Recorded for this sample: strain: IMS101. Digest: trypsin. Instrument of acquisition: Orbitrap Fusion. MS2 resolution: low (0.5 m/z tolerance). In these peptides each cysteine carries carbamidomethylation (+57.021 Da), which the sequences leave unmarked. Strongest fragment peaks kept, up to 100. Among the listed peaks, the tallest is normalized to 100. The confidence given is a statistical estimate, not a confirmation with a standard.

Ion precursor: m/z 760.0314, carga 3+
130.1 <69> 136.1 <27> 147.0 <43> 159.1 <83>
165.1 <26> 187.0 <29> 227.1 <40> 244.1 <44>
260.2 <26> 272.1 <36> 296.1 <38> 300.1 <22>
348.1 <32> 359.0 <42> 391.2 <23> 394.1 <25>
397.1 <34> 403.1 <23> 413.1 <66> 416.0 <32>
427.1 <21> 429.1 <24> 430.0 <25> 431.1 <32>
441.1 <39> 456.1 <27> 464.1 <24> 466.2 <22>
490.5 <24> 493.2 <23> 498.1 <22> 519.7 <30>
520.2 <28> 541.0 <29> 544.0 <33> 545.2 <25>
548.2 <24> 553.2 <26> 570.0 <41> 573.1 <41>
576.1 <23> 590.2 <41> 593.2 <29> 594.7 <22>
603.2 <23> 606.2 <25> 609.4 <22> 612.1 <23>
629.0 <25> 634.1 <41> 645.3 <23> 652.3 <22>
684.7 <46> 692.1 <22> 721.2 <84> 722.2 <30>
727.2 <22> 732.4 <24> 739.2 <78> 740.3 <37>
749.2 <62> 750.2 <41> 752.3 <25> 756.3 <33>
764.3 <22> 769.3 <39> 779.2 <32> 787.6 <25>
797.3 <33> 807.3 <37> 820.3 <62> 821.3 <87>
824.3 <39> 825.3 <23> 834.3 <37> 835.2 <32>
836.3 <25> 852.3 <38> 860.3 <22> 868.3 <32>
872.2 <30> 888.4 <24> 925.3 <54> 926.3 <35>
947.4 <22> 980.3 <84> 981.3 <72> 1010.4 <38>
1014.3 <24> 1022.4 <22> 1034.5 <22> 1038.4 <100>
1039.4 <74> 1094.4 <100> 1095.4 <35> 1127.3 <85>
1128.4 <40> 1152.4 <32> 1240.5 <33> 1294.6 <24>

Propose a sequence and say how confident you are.
LGAICHSLWLFCADNEMLK [confident, 99%]

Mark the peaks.
147.0	y1
260.2	y2
391.2	y3
520.2	y4
634.1	y5
749.2	y6
820.3	y7
980.3	y8
1127.3	y9
1240.5	y10
652.3	b6
739.2	b7
852.3	b8
427.1	b8 2+
1038.4	b9
519.7	b9 2+
576.1	b10 2+
834.3	b8-H2O
159.1	W immonium
740.3	b7 iso1
1039.4	b9 iso1
1128.4	y9 iso1